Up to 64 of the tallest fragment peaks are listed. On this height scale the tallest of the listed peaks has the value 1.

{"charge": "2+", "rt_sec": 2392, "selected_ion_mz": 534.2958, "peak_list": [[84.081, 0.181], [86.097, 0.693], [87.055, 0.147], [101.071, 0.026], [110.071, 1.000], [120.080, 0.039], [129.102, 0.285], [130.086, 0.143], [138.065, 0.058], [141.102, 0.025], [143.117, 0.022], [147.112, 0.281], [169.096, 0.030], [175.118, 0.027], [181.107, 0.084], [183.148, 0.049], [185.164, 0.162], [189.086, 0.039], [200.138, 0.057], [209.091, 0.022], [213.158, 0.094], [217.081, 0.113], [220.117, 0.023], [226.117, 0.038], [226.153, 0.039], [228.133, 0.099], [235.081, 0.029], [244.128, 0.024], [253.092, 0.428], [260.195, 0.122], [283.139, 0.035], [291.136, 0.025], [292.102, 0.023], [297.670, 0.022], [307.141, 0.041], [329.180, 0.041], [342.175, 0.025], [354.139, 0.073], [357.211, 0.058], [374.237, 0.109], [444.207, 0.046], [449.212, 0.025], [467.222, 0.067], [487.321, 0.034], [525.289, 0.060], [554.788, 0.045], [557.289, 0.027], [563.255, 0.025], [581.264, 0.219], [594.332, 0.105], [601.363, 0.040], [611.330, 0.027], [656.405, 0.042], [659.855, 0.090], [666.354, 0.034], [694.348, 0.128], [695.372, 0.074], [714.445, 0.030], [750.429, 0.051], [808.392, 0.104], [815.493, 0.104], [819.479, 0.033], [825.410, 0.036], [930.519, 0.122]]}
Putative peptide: HDTININLK
Est. probability: 0.99
PTMs: none
Molecular formula: C46H78N14O15
Mass error: -0.1 ppm
Matched intensity: 78%
Protein match: Glutathione S-transferase omega (GSTO1, A0A671WJM6)
Protein's organism: Sparus aurata
Order taken from the database: none
Annotation: 110.07 (imm H), 86.10 (imm L/I), 253.09 (b2), 129.10 (y1-H2O), 147.11 (y1), 581.26 (b5), 84.08 (imm K-NH3), 87.06 (imm N), 130.09 (y1-NH3), 694.35 (b6), 260.20 (y2), 930.52 (y8), 217.08 (DT internal), 374.24 (y3), 808.39 (b7), 815.49 (y7), 228.13 (IN internal), 354.14 (b3), 467.22 (b4), 525.29 (parent-H2O++), 357.21 (y3-NH3), 200.14 (IN-CO internal), 444.21 (DTIN internal), 329.18 (TIN internal), 601.36 (y5), 189.09 (DT-CO internal), 487.32 (y4), 666.35 (a6), 714.45 (y6), 235.08 (b2-H2O), 291.14 (b5++), 342.18 (NIN internal), 563.26 (b5-H2O), 449.21 (b4-H2O)

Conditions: Material from Sparus aurata was analysed. Experimental condition: material: skin mucus; treatment: hypoxia. Protease used: trypsin. The instrument was Q Exactive.